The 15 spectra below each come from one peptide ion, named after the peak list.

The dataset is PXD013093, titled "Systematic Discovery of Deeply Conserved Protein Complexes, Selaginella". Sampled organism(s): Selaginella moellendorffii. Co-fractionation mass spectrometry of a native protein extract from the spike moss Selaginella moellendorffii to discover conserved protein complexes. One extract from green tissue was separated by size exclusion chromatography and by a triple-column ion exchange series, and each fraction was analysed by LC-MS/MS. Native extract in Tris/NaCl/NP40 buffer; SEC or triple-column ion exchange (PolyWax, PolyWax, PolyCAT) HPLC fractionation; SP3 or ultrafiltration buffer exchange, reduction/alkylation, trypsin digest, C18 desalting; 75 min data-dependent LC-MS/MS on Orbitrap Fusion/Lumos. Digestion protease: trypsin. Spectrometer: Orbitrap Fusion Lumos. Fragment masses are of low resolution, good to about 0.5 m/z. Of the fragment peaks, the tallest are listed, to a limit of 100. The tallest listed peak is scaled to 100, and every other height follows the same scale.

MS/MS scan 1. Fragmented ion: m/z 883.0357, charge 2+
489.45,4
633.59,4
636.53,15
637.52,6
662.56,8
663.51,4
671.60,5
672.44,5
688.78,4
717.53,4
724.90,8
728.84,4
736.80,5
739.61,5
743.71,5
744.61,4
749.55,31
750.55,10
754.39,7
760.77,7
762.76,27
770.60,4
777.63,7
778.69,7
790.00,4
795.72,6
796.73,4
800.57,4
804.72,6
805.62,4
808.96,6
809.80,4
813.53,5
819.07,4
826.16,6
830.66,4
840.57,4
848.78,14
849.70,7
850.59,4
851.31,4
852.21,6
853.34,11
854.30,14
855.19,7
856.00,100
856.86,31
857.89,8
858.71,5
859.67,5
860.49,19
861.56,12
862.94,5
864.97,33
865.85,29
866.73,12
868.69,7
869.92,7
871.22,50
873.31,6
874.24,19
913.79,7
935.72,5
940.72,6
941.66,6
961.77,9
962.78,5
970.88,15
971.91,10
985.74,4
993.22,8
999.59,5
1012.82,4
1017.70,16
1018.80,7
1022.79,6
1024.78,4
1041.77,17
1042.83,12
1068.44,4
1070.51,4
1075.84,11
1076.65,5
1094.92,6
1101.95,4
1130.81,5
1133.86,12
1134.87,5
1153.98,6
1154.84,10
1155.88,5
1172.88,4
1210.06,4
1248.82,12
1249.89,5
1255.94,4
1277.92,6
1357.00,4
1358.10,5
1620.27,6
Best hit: VPIVTTIAGGLANLQAVK (90%)
Formula: C80H141N21O23 | Intensity explained: 16%
Fragment ions:
874.24,p-H2O 2+
1041.77,y11
970.88,y10
1042.83,y11 M+1
1075.84,b12-H2O
1154.84,y12
971.91,y10 M+1
724.90,b7
777.63,b8-H2O
913.79,y9
795.72,b8
1022.79,b11
743.71,y7
1155.88,y12 M+1
1076.65,b12-H2O M+1
1255.94,y13
1357.00,y14
1024.78,y11-NH3

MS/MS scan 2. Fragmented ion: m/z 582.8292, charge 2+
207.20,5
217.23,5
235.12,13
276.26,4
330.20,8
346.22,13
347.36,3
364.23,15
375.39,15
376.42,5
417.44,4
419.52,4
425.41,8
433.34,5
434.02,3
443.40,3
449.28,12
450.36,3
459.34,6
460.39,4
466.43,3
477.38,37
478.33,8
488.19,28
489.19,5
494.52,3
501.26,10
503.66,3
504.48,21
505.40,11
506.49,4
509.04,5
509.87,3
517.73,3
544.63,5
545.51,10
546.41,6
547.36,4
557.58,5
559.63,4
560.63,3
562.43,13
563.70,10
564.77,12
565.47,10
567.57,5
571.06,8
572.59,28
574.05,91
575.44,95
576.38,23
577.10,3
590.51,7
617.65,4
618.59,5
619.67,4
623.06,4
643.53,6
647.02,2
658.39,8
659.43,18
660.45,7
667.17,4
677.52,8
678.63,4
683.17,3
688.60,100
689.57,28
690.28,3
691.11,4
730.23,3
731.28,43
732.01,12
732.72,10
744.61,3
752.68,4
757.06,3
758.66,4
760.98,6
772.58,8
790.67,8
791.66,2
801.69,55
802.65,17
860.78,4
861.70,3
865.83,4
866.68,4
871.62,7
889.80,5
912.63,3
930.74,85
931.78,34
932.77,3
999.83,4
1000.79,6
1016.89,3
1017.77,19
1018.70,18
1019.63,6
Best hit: FSELLSIVEK (99%)
Formula: C54H89N11O17 | Intensity explained: 65%
Fragment ions:
688.60,y6
575.44,y5
574.05,p-H2O 2+
930.74,y8
801.69,y7
477.38,b4
931.78,y8 M+1
689.57,y6 M+1
576.38,y5 M+1
1017.77,y9
1018.70,b9
659.43,b6-H2O
802.65,y7 M+1
364.23,b3
375.39,y3
346.22,b3-H2O
562.43,a5
235.12,b2
449.28,a4
772.58,b7-H2O
677.52,b6
478.33,b4 M+1
790.67,b7
660.45,b6-H2O M+1
871.62,b8-H2O
590.51,b5
459.34,b4-H2O
1019.63,b9 M+1
207.20,a2
217.23,b2-H2O
376.42,y3 M+1
276.26,y2
678.63,b6 M+1
912.63,y8-H2O
791.66,b7 M+1

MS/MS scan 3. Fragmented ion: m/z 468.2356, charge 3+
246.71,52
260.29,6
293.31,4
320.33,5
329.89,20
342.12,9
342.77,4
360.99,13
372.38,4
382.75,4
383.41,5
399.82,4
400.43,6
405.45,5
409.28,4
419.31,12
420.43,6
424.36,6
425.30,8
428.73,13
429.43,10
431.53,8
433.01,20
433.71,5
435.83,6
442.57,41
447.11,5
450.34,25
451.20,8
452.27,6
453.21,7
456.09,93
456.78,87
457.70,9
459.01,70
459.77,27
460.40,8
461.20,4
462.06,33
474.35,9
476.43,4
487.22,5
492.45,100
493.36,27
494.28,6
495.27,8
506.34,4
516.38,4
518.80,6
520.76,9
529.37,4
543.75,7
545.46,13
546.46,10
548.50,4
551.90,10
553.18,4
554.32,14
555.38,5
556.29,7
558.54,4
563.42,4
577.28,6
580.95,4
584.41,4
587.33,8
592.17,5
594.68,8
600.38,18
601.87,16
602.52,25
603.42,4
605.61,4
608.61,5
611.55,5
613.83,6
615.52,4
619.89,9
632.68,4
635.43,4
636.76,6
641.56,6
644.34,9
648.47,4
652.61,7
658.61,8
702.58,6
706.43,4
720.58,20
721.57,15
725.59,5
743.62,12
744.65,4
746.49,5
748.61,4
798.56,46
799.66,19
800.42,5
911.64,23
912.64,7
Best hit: KDFYEDIPTFK (95%)
Formula: C67H95N13O20 | Intensity explained: 33%
Fragment ions:
492.45,y4
456.09,b7 2+
246.71,y4 2+
798.56,b6
493.36,y4 M+1
911.64,b7
720.58,y6
799.66,b6 M+1
554.32,b4
360.99,y6 2+
474.35,y4-H2O
912.64,b7 M+1
605.61,y5

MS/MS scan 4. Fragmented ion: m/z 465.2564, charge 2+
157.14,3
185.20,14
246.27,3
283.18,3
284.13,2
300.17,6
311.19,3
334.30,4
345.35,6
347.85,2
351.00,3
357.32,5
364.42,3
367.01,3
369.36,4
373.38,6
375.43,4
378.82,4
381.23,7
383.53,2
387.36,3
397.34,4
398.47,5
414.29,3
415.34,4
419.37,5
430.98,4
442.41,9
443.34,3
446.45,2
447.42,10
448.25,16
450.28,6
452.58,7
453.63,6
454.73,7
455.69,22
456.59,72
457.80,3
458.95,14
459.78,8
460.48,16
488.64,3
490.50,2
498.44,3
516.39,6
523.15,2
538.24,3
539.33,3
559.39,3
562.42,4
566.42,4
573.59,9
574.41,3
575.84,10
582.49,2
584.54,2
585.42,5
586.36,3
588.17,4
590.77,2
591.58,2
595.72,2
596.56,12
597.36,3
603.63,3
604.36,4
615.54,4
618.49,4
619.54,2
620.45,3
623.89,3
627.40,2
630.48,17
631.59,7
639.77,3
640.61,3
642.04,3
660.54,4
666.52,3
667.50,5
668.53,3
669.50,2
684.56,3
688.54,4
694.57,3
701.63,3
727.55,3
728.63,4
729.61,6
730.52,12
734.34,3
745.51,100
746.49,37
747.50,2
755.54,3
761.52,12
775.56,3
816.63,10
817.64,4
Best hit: LADGLDVAR (99%)
Formula: C39H68N12O14 | Intensity explained: 47%
Fragment ions:
745.51,y7
456.59,p-H2O 2+
746.49,y7 M+1
630.48,y6
460.48,y4
185.20,b2
816.63,y8
573.59,y5
442.41,y4-H2O or a5
631.59,y6 M+1
345.35,y3
300.17,b3
357.32,b4
585.42,b6
817.64,y8 M+1
246.27,y2
755.54,b8
684.56,b7
574.41,y5 M+1

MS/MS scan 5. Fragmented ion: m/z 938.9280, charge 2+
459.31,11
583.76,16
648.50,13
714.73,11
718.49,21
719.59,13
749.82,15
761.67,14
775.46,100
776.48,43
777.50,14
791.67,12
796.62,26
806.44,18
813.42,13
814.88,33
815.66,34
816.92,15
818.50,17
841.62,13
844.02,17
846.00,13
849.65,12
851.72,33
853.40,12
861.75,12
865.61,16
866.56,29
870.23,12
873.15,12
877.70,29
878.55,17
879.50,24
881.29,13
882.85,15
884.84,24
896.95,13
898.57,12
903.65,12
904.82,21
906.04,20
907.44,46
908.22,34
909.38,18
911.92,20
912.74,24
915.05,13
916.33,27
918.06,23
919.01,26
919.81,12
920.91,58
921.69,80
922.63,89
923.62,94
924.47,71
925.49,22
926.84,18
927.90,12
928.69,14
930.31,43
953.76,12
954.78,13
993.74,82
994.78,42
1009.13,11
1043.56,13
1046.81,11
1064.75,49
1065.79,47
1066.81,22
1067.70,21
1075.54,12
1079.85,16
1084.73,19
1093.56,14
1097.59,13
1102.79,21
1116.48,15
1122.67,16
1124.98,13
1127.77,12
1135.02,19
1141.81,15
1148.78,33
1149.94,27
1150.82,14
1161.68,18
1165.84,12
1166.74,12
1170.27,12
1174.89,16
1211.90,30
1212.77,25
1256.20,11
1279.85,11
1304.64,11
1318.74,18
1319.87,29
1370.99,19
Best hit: FTSGDGTFAAFGGSDGNIR (99%)
Formula: C81H117N23O29 | Intensity explained: 27%
Fragment ions:
775.46,y8
922.63,y9
993.74,y10
1064.75,y11
776.48,y8 M+1
930.31,p-H2O 2+
994.78,y10 M+1
1211.90,y12
866.56,b9-H2O
1212.77,y12 M+1
718.49,y7
1102.79,b11
1084.73,b11-H2O
813.42,b8
719.59,y7 M+1
648.50,b7-H2O
459.31,y4

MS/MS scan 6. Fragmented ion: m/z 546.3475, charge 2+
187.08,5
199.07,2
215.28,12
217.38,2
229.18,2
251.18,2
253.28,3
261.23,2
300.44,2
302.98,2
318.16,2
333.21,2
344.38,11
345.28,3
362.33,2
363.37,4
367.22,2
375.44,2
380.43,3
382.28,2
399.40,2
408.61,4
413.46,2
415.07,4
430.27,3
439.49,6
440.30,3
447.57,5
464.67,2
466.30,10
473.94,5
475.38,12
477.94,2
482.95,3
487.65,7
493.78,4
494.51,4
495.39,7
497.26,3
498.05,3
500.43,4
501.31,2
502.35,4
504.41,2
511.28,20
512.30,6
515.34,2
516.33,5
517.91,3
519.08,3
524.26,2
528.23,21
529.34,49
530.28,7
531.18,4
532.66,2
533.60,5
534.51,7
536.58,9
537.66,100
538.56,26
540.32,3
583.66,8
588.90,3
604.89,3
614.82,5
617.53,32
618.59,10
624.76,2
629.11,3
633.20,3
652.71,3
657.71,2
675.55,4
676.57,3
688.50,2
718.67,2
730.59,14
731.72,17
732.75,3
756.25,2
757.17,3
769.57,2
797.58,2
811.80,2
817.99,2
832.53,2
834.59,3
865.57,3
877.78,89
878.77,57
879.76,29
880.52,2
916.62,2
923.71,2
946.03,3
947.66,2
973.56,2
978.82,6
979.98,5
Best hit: LTFLPFLIK (98%)
Formula: C57H90N10O11 | Intensity explained: 43%
Fragment ions:
537.66,p-H2O 2+
877.78,y7
878.77,y7 M+1
617.53,y5
730.59,y6
215.28,b2
475.38,b4
344.38,b3-H2O
618.59,y5 M+1
832.53,b7
362.33,b3

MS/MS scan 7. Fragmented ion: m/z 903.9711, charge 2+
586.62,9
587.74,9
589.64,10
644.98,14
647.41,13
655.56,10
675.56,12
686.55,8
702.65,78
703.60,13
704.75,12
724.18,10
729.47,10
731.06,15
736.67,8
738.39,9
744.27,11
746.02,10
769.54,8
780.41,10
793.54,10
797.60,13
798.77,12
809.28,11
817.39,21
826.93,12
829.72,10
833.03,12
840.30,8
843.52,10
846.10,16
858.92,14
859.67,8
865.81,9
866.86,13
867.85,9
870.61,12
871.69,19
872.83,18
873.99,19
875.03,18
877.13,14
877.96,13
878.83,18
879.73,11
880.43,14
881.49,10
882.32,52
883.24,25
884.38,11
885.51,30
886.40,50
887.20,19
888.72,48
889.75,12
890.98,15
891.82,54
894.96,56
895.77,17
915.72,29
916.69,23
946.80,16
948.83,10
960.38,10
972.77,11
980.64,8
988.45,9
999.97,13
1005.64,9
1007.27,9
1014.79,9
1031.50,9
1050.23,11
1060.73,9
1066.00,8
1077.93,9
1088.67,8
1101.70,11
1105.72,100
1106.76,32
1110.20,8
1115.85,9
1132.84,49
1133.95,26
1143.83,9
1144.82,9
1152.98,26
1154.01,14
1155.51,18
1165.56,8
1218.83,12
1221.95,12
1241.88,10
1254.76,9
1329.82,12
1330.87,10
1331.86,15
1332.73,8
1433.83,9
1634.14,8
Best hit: SGSTGERPFADIITSIR (99%)
Formula: C77H127N23O27 | Intensity explained: 30%
Fragment ions:
1105.72,b11
702.65,y6
894.96,p-H2O 2+
1132.84,y10
888.72,y8
1106.76,b11 M+1
1133.95,y10 M+1
871.69,y8-NH3
1331.86,b13
703.60,y6 M+1
889.75,y8 M+1
675.56,b7
1218.83,b12
589.64,y5
1332.73,b13 M+1
1088.67,b11-NH3

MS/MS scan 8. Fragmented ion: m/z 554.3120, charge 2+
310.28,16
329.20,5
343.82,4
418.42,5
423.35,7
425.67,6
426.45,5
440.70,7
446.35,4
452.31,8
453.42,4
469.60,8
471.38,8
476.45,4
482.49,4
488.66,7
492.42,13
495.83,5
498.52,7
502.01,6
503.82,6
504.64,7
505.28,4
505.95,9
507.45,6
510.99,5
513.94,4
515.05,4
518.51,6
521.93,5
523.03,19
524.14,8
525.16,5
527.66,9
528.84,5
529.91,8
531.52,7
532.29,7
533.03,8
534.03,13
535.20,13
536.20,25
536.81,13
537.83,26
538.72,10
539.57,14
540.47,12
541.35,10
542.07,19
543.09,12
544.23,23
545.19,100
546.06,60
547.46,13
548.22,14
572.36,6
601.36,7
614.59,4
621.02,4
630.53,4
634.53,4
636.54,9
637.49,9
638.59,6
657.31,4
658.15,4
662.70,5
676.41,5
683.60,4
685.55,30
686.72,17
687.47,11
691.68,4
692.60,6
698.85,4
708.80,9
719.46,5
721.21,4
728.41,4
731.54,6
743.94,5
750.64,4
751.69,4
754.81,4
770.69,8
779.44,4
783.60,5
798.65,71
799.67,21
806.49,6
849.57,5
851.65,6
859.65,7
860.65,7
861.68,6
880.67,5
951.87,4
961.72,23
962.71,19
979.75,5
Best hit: RAENTLLYK (99%)
Formula: C49H82N14O15 | Intensity explained: 30%
Fragment ions:
545.19,p-H2O 2+
798.65,b7
685.55,b6
961.72,b8
799.67,b7 M+1
686.72,b6 M+1
310.28,y2
637.49,y5
471.38,b4
423.35,y3
572.36,b5
880.67,y7

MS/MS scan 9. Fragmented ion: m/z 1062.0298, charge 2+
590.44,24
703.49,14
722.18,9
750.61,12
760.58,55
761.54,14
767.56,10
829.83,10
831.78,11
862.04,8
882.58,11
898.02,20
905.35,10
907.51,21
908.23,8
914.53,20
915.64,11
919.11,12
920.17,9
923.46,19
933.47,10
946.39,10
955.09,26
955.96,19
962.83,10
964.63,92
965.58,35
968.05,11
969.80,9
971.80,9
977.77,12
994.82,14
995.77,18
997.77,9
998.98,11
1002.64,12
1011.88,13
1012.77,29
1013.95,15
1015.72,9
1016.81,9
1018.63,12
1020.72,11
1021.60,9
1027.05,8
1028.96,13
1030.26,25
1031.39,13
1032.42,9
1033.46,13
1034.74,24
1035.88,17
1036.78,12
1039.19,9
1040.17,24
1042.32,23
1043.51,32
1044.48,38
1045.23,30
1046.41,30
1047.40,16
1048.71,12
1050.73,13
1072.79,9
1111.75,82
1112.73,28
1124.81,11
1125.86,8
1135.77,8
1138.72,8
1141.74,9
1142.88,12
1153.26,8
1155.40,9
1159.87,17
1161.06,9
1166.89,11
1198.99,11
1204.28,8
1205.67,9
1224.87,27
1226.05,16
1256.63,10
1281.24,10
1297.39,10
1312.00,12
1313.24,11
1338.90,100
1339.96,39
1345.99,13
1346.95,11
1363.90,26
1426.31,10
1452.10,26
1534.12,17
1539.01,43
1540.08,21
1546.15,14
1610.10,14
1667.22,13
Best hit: TLNQGASINIFGFGLGNDER (99%)
Formula: C92H143N27O31 | Intensity explained: 43%
Fragment ions:
1338.90,y12
964.63,y9
1111.75,y10
760.58,y7
1539.01,y14
1339.96,y12 M+1
965.58,y9 M+1
1012.77,b10
1112.73,y10 M+1
1224.87,y11
1363.90,b13
590.44,y5
907.51,y8
1540.08,y14 M+1
995.77,b10-NH3
1159.87,b11
1226.05,y11 M+1
1013.95,b10 M+1
703.49,y6
761.54,y7 M+1
1610.10,y15
1011.88,y19 2+
882.58,b9-NH3
767.56,b8-H2O
1161.06,b11 M+1

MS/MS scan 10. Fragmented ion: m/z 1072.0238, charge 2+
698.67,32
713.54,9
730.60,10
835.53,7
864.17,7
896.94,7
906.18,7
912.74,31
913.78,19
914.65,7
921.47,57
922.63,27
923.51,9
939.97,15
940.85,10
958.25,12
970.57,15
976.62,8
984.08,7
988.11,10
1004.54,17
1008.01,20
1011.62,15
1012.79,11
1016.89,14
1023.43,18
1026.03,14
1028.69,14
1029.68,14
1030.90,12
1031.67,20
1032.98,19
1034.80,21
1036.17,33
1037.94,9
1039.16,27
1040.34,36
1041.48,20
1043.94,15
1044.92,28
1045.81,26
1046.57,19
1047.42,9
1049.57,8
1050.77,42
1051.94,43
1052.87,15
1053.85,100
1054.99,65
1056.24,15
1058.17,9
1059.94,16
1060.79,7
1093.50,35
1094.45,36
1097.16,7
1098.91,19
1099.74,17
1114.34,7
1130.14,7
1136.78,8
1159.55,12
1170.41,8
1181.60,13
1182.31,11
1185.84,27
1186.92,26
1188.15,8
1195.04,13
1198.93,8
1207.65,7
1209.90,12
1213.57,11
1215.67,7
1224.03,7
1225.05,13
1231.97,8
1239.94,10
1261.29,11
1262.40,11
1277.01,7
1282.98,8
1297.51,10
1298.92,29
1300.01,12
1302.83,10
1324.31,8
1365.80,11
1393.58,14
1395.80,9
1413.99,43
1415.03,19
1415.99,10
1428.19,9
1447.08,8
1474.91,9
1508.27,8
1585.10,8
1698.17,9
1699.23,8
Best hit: GM(ox)LQNGIDLSSVDVSYVSSR (99%)
Formula: C89H147N25O34S | Intensity explained: 20%
Fragment ions:
1413.99,y13
698.67,y6
912.74,y8
1298.92,y12
1185.84,y11
913.78,y8 M+1
1415.03,y13 M+1
1098.91,y10
1011.62,y9
1043.94,y19 2+
1028.69,b10-NH3
1300.01,y12 M+1
1012.79,y9 M+1
730.60,b7
713.54,b7-NH3
1698.17,y16
1699.23,y16 M+1
1231.97,b12

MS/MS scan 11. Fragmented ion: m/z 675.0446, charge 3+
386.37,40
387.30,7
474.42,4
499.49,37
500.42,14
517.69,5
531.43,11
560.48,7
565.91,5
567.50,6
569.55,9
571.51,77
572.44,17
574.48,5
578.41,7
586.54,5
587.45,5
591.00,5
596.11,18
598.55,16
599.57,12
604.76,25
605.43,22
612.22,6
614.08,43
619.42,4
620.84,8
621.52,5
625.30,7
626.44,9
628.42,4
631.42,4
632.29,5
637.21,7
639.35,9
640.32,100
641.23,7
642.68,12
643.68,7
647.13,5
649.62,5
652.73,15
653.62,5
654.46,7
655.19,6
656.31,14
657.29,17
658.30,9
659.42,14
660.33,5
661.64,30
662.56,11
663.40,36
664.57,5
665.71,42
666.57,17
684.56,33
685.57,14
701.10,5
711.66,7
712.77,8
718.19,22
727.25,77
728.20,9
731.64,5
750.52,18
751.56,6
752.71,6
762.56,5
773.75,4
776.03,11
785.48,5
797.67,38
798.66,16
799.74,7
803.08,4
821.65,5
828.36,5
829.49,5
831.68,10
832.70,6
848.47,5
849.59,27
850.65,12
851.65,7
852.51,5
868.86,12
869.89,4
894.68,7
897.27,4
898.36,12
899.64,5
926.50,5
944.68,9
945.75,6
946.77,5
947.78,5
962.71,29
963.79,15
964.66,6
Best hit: TLLHSSGVVSSSAIIPGEIR (90%)
Formula: C88H151N25O29 | Intensity explained: 30%
Fragment ions:
727.25,b15 2+
571.51,y5
614.08,b13 2+
797.67,y7
684.56,y6
661.64,b14-H2O 2+
718.19,b15-H2O 2+
572.44,y5 M+1
798.66,y7 M+1
685.57,y6 M+1
868.86,b18 2+ or y8
569.55,b12-H2O 2+
639.35,b6
894.68,b9
474.42,y4

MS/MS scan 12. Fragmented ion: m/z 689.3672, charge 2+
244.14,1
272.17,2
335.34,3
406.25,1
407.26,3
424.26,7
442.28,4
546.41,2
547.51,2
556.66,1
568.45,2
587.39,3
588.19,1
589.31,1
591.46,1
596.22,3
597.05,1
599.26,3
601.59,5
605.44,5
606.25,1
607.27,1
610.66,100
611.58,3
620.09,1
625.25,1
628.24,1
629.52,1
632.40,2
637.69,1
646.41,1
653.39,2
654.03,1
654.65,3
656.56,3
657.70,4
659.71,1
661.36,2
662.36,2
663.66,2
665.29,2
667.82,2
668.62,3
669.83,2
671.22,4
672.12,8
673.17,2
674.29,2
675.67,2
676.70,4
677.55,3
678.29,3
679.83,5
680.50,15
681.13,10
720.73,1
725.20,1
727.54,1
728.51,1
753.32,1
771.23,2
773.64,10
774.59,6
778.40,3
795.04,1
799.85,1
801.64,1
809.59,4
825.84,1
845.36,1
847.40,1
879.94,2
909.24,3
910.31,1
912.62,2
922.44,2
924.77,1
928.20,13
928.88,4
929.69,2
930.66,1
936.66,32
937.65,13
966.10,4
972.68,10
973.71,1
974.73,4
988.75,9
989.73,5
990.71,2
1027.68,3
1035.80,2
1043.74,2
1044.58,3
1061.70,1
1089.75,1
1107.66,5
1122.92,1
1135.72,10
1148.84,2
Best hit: ASPSVYPVEISTK (99%)
Formula: C62H100N14O21 | Intensity explained: 47%
Fragment ions:
610.66,y11 2+
936.66,y8
680.50,p-H2O 2+
937.65,y8 M+1
773.64,y7
424.26,b5-H2O
774.59,y7 M+1
605.44,b6
442.28,b5
335.34,y3
587.39,b6-H2O
606.25,b6 M+1
588.19,b6-H2O M+1

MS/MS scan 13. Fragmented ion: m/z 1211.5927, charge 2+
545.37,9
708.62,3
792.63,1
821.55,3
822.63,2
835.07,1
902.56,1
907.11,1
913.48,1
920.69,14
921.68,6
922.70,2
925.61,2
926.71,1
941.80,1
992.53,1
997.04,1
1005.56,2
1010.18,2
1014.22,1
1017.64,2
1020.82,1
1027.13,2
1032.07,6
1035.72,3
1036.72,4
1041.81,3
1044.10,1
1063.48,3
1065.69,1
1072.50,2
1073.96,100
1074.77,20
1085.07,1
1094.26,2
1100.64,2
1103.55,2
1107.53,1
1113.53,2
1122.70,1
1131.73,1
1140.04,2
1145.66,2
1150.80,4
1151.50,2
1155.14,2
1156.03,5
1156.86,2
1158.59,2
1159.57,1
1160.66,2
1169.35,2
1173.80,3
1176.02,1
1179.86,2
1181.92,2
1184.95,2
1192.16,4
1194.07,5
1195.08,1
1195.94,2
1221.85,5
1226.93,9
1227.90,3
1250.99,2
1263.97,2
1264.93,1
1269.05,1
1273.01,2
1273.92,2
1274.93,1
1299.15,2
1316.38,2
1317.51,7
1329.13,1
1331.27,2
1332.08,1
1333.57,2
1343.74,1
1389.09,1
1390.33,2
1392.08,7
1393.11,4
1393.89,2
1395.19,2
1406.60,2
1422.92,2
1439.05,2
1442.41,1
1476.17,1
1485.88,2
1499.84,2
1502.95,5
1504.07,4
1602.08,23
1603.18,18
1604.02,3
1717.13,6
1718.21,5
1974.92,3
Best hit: IYPGGAFDPLGLADDPDTFAELK (90%)
Formula: C112H164N24O36 | Intensity explained: 51%
Fragment ions:
1073.96,y21 2+
1602.08,y15
1603.18,y15 M+1
920.69,y8
921.68,y8 M+1
1717.13,y16
1502.95,b15
1718.21,y16 M+1
1221.85,y11
1150.80,y10
1504.07,b15 M+1
708.62,y6
821.55,b8
1035.72,y9
1173.80,a12
1273.01,b13
822.63,b8 M+1
1273.92,b13 M+1

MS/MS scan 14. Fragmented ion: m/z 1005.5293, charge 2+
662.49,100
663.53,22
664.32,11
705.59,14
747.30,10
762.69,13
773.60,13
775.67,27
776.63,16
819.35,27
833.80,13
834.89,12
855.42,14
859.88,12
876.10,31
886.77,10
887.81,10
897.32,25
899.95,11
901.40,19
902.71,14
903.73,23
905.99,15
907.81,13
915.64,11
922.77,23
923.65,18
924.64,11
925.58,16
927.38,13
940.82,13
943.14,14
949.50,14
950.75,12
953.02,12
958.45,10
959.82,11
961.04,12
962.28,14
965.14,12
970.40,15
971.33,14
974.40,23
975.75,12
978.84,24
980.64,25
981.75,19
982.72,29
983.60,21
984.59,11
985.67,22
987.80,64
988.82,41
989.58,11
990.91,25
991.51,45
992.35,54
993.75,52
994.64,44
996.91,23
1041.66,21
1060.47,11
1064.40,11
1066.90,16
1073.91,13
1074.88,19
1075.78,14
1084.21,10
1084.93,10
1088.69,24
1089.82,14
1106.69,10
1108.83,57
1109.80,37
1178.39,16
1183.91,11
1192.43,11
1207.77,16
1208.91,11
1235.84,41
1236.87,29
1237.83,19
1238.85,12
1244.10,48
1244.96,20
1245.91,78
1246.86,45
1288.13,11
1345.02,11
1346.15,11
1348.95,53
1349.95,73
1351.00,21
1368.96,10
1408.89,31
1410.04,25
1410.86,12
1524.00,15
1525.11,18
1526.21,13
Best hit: LFILDYHDAFLPYLNR (99%)
Formula: C98H140N22O24 | Intensity explained: 34%
Fragment ions:
662.49,y5
1245.91,y10
1108.83,y9
1348.95,b11
993.75,y8
1246.86,y10 M+1
1235.84,b10
1109.80,y9 M+1
1408.89,y11
1236.87,b10 M+1
775.67,y6
1410.04,y11 M+1
1088.69,b9
922.77,y7
996.91,p-H2O 2+
663.53,y5 M+1
1525.11,y12 M+1
776.63,y6 M+1
1524.00,y12
902.71,b7
1089.82,b9 M+1
762.69,y12 2+

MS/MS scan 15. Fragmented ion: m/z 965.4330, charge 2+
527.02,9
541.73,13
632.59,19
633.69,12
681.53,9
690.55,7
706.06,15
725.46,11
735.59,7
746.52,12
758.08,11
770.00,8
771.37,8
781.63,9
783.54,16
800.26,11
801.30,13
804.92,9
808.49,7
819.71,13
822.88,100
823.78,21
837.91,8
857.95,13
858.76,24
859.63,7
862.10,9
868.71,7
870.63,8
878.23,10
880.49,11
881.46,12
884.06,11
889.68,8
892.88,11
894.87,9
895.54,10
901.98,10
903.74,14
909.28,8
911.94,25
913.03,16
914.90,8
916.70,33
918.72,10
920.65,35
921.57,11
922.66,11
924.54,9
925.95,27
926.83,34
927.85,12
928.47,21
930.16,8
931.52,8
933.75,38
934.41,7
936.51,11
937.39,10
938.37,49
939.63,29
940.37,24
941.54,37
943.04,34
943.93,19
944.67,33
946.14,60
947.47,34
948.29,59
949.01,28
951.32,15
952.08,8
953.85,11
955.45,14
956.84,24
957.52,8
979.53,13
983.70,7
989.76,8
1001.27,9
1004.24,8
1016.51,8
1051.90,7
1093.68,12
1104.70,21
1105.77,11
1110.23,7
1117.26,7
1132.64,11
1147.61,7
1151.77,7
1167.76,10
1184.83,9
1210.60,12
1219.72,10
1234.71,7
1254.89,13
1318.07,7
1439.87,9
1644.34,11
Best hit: QSAPPDDDGMGINPTGTTR (85%) or anything else (15%)
Formula: C77H124N24O32S | Intensity explained: 10%
Fragment ions:
916.70,y9
956.84,p-H2O 2+
1104.70,y11
632.59,y6
746.52,y7
725.46,y14 2+
1105.77,y11 M+1
1219.72,y12
1184.83,b12
808.49,b8-H2O